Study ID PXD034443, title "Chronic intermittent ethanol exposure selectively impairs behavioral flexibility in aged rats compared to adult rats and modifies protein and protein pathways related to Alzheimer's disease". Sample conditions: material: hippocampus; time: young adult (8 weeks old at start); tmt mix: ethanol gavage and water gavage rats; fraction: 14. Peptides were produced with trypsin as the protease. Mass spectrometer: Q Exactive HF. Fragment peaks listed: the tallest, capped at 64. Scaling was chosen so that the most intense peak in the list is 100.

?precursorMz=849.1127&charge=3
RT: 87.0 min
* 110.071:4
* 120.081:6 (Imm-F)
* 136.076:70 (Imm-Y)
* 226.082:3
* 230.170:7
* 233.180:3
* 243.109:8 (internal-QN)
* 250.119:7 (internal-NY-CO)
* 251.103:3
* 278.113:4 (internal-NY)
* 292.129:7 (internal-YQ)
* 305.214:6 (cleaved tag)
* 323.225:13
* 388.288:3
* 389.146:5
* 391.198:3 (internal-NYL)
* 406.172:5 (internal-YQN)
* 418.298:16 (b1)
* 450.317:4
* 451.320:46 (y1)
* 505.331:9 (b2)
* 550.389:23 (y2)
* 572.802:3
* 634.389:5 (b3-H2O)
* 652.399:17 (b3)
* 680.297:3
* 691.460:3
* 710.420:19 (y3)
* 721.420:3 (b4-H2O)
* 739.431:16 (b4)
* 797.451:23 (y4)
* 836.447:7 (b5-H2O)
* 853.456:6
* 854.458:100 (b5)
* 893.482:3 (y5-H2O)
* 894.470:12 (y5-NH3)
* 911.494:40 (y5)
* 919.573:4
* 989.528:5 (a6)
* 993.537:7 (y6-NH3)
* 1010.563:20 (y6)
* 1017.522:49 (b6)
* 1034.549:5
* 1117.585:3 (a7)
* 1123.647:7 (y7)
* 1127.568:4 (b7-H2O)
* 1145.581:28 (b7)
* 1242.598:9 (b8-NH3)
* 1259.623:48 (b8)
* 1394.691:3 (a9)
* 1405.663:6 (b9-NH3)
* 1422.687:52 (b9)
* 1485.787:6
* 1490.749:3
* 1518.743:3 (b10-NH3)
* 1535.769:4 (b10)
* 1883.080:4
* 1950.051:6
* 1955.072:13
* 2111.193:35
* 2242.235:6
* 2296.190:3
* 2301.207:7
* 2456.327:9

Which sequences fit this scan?
#1 [TMTpro]-ISFSDYQNYLVNSC[Carbamidomethyl]VK[TMTpro]: 0.99